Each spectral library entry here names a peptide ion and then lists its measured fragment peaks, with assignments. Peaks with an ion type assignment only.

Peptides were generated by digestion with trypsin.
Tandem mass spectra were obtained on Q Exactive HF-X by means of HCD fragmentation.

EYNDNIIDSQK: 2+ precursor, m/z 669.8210
1. pico 101.073 intens. 11 (immonium Q)
2. pico 129.104 intens. 100 (y1-H2O)
3. pico 136.077 intens. 37 (immonium Y)
4. pico 147.115 intens. 15 (y1)
5. pico 265.122 intens. 57 (a2)
6. pico 275.107 intens. 15 (b2-H2O)
7. pico 293.117 intens. 9 (b2)
8. pico 344.124 intens. 9 (int. NDN)
9. pico 362.209 intens. 29 (y3)
10. pico 389.150 intens. 19 (b3-H2O)
11. pico 477.237 intens. 47 (y4)
12. pico 504.178 intens. 9 (b4-H2O)
13. pico 590.322 intens. 60 (y5)
14. pico 703.408 intens. 20 (y6)
15. pico 731.307 intens. 12 (b6-H2O)
16. pico 817.454 intens. 18 (y7)
17. pico 932.480 intens. 18 (y8)
18. pico 1046.525 intens. 30 (y9)
19. pico 1209.582 intens. 14 (y10)
Probability: 99%